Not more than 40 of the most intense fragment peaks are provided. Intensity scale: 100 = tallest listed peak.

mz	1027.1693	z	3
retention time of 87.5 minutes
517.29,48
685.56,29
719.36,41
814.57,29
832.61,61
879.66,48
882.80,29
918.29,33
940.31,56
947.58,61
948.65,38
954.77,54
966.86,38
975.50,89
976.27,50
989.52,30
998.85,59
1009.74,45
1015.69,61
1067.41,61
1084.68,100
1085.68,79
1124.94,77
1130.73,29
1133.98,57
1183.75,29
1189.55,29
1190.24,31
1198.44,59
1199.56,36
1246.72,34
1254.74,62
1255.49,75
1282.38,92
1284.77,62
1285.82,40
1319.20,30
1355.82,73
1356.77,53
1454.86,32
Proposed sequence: SLQDKLENSN[+0.9840]GEHTAVATVHDISDTIQR
Conf.: highly likely, 90%
Could also be: SLQDKLEN[+0.9840]SNGEHTAVATVHDISDTIQR, less likely, 5%
The fragments leave the site open.
Modified residues: deamidation on N10 | Elemental formula: C127H207N39O50 | Monoisotopic mass: 3078.4854 Da | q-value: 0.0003 | Taxon: Staphylococcus aureus | Precursor neutral mass: 3078.486 Da
Explained peaks (first sequence):
517.29,48 <y4>
685.56,29 <b6>
719.36,41 <y6>
814.57,29 <?>
832.61,61 <y7>
879.66,48 <y24+++>
882.80,29 <y16++>
918.29,33 <?>
940.31,56 <?>
947.58,61 <y8>
948.65,38 <y8 13C>
954.77,54 <?>
966.86,38 <?>
975.50,89 <y18++>
976.27,50 <?>
989.52,30 <?>
998.85,59 <b19++>
1009.74,45 <?>
1015.69,61 <b9>
1067.41,61 <b20++>
1084.68,100 <y9>
1085.68,79 <y9 13C>
1124.94,77 <?>
1130.73,29 <b10>
1133.98,57 <y21++>
1183.75,29 <y10>
1189.55,29 <y22-H2O++ or y22-NH3++>
1190.24,31 <?>
1198.44,59 <y22++>
1199.56,36 <?>
1246.72,34 <?>
1254.74,62 <y23++>
1255.49,75 <?>
1282.38,92 <b24++>
1284.77,62 <y11>
1285.82,40 <y11 13C>
1319.20,30 <?>
1355.82,73 <y12>
1356.77,53 <y12 13C>
1454.86,32 <y13>

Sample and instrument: The sample analysed here came from Staphylococcus aureus subsp. aureus str. Newman. Sample conditions: strain: Newman; material: cells; medium: chemically defined medium without methionine; treatment: methionine addition after methionine deprivation; dose: 10 mM methionine; time: 240 min after methionine addition; method: Orbitrap Elite, label-free. The protease used was trypsin. Fragmentation by CID. Fragment m/z values are accurate only to about 0.5.